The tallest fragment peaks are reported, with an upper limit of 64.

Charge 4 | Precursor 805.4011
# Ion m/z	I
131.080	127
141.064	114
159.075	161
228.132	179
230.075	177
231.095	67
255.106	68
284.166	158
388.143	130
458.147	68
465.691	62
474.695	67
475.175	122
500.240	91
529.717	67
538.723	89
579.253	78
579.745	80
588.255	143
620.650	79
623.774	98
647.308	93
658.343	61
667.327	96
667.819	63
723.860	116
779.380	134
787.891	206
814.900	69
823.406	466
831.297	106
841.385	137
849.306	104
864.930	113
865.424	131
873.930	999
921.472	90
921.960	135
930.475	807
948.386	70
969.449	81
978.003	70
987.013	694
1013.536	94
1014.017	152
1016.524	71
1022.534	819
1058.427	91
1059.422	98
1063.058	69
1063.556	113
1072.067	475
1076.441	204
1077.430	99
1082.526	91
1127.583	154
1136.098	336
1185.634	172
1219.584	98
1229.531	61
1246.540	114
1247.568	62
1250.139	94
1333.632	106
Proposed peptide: GTNDSGSSE(+14.02)VQVALLTAQINHLQGHFSEHK
Chance of being right: 0.80
Runners-up: none
Ion assignments: 873.930 (y15++), 1022.534 (y18++), 930.475 (y16++), 987.013 (y17++), 1072.067 (y19++), 823.406 (y14++), 1136.098 (y20++), 787.891 (y13++), 1076.441 (b11), 228.132 (VQ internal), 230.075 (ND internal), 1185.634 (y21++), 159.075 (b2), 284.166 (y2), 1127.583 (y20-NH3++), 1014.017 (y18-NH3++), 841.385 (y7), 921.960 (y16-NH3++), 779.380 (y13-NH3++), 865.424 (y15-NH3++), 388.143 (b4), 131.080 (a2), 475.175 (b5), 723.860 (y12++), 141.064 (b2-H2O), 1246.540 (b13), 1063.556 (y19-NH3++), 864.930 (y15-H2O++), 831.297 (b9-H2O), 1333.632 (y11), 849.306 (b9), 1219.584 (y10), 1059.422 (b11-NH3), 667.327 (y11++), 1013.536 (y18-H2O++), 647.308 (y5), 500.240 (y4), 1058.427 (b11-H2O), 1082.526 (y9), 921.472 (y16-H2O++), 969.449 (y8), 620.650 (y16+++), 948.386 (b10), 978.003 (y17-H2O++), 1063.058 (y19-H2O++), 814.900 (y14-NH3++), 255.106 (b3-H2O), 458.147 (b5-NH3), 231.095 (SE(+14.02) internal), 1229.531 (b13-NH3), 658.343 (y17+++)

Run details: Digestion protease: trypsin. For these measurements the instrument was Orbitrap Exploris 480 and fragmentation was done by HCD.